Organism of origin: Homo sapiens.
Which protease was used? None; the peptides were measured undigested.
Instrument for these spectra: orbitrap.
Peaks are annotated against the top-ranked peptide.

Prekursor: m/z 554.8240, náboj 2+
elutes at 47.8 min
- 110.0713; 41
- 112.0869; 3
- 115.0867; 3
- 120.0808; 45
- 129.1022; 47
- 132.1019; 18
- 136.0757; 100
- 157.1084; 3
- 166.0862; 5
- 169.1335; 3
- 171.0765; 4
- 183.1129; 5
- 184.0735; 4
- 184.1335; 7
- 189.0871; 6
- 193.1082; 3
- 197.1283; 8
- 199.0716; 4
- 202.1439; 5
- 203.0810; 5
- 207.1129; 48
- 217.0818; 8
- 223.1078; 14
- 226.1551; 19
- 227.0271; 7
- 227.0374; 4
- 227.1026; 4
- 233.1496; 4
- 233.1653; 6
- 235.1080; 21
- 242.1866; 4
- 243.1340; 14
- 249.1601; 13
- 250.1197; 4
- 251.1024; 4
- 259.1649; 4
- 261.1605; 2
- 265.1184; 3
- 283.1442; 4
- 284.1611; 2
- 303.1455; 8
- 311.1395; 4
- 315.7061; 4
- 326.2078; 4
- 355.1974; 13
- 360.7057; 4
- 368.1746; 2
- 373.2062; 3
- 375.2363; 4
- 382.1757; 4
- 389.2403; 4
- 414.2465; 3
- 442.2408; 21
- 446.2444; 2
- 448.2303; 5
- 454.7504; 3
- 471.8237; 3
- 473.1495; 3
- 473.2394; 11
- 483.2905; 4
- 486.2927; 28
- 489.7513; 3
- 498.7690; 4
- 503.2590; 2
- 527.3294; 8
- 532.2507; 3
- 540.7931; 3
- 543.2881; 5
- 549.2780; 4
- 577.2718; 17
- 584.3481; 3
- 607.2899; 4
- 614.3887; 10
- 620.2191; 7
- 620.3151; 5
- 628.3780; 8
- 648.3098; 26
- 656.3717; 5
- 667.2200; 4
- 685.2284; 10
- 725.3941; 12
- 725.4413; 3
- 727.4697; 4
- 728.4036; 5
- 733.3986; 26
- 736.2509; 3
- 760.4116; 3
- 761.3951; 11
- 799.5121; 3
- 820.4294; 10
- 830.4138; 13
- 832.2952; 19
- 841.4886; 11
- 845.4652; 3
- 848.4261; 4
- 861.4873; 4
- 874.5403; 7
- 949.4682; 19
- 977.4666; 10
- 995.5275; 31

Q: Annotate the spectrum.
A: 120.08 [immonium F]; 132.10 [y1]; 136.08 [immonium Y]; 207.11 [a2]; 235.11 [b2]; 243.13 [y2-H2O]; 355.20 [internal PKE]; 360.71 [b6 2+]; 382.18 [b3]; 389.24 [y3]; 483.29 [internal KPKE]; 486.29 [y4]; 614.39 [y5]; 727.47 [y6]; 874.54 [y7]

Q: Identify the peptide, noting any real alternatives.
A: {"AYFLKPKEL": 0.99}
Probably mixed in: RYQEALSEL [z=2] - 448.23 [b3]; 577.27 [b4]; 648.31 [b5]; 761.40 [b6]; 848.43 [b7]; 977.47 [b8]